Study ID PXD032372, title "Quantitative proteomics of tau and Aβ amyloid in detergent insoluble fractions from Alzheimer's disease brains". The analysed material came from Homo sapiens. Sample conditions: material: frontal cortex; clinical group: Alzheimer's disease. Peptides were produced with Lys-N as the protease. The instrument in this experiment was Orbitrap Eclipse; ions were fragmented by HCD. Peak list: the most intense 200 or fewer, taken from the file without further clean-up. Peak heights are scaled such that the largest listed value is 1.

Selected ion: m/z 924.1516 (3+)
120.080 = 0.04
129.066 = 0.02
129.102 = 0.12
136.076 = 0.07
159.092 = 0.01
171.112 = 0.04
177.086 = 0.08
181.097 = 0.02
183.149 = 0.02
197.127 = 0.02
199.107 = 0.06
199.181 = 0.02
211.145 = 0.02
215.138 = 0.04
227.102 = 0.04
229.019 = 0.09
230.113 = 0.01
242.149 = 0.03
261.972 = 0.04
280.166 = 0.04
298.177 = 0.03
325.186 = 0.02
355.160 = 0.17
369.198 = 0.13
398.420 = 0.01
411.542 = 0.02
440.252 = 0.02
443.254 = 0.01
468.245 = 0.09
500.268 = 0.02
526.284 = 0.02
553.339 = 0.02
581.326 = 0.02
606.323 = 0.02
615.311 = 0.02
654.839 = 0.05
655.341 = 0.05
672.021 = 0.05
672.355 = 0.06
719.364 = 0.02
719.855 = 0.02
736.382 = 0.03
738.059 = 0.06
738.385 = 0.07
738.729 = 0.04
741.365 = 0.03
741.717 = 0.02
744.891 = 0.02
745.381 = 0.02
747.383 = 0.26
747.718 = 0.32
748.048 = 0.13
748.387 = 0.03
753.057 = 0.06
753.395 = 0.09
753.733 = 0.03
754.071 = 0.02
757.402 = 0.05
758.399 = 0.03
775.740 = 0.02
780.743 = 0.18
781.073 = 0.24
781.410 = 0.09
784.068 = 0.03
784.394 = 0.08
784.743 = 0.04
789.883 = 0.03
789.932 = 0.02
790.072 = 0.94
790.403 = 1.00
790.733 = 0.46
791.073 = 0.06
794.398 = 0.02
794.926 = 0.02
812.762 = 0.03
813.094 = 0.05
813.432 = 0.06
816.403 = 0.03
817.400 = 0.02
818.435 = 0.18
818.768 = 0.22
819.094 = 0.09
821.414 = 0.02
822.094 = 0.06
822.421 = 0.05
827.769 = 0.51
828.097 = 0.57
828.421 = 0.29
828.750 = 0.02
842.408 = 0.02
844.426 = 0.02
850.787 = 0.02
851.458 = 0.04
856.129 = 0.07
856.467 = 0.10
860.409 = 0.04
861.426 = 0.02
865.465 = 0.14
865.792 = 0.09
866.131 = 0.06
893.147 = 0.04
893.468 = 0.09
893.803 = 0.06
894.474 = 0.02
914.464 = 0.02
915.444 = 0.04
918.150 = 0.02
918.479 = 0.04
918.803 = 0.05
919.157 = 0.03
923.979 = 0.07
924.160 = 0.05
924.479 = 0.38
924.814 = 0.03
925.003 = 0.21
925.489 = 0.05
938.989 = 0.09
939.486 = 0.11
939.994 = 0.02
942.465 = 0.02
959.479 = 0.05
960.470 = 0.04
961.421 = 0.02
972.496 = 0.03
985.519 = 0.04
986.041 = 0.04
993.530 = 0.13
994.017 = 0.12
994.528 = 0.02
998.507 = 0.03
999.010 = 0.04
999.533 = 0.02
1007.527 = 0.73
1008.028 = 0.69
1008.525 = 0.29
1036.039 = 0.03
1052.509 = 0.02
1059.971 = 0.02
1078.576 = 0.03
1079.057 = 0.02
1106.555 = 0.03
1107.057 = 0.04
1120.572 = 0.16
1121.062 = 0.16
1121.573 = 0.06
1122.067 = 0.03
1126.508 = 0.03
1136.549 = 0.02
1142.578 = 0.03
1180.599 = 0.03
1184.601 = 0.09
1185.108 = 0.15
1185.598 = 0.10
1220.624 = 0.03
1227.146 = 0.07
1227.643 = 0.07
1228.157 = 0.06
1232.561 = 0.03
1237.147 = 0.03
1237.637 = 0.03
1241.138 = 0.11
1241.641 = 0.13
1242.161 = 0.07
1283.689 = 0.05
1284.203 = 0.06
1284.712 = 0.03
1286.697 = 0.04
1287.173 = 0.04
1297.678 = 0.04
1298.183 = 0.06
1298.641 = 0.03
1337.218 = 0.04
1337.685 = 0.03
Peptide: PTVIDEVRTGTYRQLFHPEQLITG
Match confidence: very strong, 99%
Could also be: nothing close
Modified residues: none | Calculated mass: 2769.4450 Da | Bond coverage: 13 of 23 | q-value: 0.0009 | Neutral mass: 2769.433 Da | Cleavage: one end was not made by the enzyme | Stretches of unproven order: E6-R13, Q14-L15, P18-E19, T23-G24
Identified fragments:
177.086,y2
757.402,y7
1180.599,y20++
1237.147,y21++
1286.697,y22++
1337.218,y23++
199.107,b2
298.177,b3
526.284,b5
744.891,b13++
865.465,b15++
938.989,b16++
1007.527,b17++
1120.572,b19++
1184.601,b20++
1241.138,b21++
1297.678,b22++
181.097,b2-H2O
280.166,b3-H2O
736.382,b7-H2O
893.468,b8-NH3
993.530,b9-H2O
998.507,b17-H2O++
171.112,a2
918.150,precursor-H2O+++
355.160,internal-PEQ
468.245,internal-PEQL
581.326,internal-PEQLI
120.080,immonium F
136.076,immonium Y
758.399,y7 isotope
894.474,b8-NH3 isotope
918.479,precursor-H2O+++ isotope
939.486,b16++ isotope
939.994,b16++ 2nd isotope
994.528,b9-H2O isotope
999.010,b17-H2O++ isotope
1008.028,b17++ isotope
1008.525,b17++ 2nd isotope
1185.108,b20++ isotope
1241.641,b21++ isotope
1298.183,b22++ isotope